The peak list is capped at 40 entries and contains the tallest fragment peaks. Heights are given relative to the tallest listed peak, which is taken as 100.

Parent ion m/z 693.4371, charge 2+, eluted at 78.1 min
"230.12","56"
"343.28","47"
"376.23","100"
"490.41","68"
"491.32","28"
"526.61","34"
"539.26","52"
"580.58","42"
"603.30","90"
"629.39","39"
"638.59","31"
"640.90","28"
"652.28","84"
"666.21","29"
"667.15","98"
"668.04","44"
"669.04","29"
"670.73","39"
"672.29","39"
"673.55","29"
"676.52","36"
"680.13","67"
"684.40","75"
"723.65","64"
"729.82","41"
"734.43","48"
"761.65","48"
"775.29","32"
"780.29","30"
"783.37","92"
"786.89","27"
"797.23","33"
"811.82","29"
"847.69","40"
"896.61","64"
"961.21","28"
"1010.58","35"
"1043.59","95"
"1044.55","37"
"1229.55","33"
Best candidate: (+229.16)-IFIMLYK(+229.16), 0.99
Molecular formula: C63[13C]8H114N10[15N]2O13S
Precursor error: +2.8 ppm
Share of listed intensity explained: 49%
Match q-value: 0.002
Protein's organism: Homo sapiens
Neutral mass: 1384.860 Da
Order not shown by the fragments: none
Marked peaks:
y1 376.23
y2 539.26
y3 652.28
y4 783.37
y5 896.61
y6 1043.59
b1 343.28
b2 490.41
b3 603.30
b4 734.43
b5 847.69
b6 1010.58
precursor-H2O 2+ 684.40
b2 iso1 491.32
y6 iso1 1044.55

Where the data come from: The sample originates from Homo sapiens. The sample: material: cells (streptavidin-enriched proximity-labeled proteins); genotype: doxycycline-inducible AT1R-APEX overexpression; extract: biotin-streptavidin enrichment; method: TMT multiplexed labeling, Orbitrap. The peptides result from digestion with trypsin. Note that fragmentation was by CID. Fragment masses are of low resolution, good to about 0.5 m/z.